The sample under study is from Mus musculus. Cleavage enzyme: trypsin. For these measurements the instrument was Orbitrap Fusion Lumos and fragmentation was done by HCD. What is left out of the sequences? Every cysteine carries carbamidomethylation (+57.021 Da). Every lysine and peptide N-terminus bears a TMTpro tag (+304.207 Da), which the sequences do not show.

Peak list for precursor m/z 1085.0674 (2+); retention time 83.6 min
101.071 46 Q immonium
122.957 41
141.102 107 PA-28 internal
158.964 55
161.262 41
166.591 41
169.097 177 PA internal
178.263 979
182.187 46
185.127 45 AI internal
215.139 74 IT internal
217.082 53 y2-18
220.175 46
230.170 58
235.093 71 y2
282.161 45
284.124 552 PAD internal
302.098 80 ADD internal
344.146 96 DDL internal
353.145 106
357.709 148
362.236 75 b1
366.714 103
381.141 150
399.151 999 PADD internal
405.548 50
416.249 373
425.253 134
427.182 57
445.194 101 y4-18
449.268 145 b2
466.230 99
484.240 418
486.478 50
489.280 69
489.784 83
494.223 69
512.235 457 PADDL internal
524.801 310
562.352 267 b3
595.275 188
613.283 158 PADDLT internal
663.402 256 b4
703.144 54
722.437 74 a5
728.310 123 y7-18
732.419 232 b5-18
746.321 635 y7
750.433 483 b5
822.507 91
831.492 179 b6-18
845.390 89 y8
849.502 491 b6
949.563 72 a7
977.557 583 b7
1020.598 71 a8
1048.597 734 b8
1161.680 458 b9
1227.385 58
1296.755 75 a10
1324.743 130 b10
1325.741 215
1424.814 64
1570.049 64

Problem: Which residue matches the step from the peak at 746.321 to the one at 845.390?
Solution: Subtraction gives 99.069, which matches the residue mass of valine (V) (99.068).

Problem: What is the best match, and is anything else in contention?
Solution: GSITSVQAIYVPADDLTD (prob. 99%)